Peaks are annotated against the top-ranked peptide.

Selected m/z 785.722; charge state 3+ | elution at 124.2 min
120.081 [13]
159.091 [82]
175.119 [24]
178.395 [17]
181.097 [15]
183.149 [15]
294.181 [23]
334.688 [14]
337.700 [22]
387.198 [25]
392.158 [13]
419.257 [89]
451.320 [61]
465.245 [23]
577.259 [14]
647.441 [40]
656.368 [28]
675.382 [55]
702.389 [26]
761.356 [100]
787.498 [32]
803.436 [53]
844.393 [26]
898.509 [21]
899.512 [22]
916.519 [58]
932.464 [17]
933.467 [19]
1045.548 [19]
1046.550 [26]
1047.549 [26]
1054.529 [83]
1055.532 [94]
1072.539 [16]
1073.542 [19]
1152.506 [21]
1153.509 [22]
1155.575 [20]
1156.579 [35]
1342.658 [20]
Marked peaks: {"y1": 175.12, "y3": 387.20, "y6": 761.36, "y9": 1152.51, "b1": 419.26, "b3": 702.39, "b4": 803.44, "b5": 916.52, "y7-H3PO4": 844.39, "y9-H3PO4": 1054.53, "y10-H3PO4": 1155.58, "b5-H2O": 898.51, "int(PLT(ph))": 392.16, "imm. W": 159.09, "b5-H2O 13C": 899.51, "y9-H3PO4 13C": 1055.53, "y9 13C": 1153.51}
Interpretation: (tmtpro)-NPWTLWTPLT(ph)PNYPDR
Match confidence: 98%
Modified residues: a TMTpro tag on the N-terminus and phosphorylation on T10 | Calculated monoisotopic mass: 2354.1421 Da | Matched intensity: 58% | Bonds covered: 8 of 15 | Protein match: Zinc finger protein 296 (ZNF296, Q8WUU4) | Position in protein: 86-101 | Neutral mass: 2354.144 Da

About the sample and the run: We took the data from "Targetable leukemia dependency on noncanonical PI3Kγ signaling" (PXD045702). organism=Homo sapiens. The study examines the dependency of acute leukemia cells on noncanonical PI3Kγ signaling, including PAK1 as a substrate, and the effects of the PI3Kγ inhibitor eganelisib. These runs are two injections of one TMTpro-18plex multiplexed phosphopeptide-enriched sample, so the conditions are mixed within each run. Proteolytic enzyme: trypsin. Note that the data were acquired on Orbitrap Fusion Lumos with HCD fragmentation.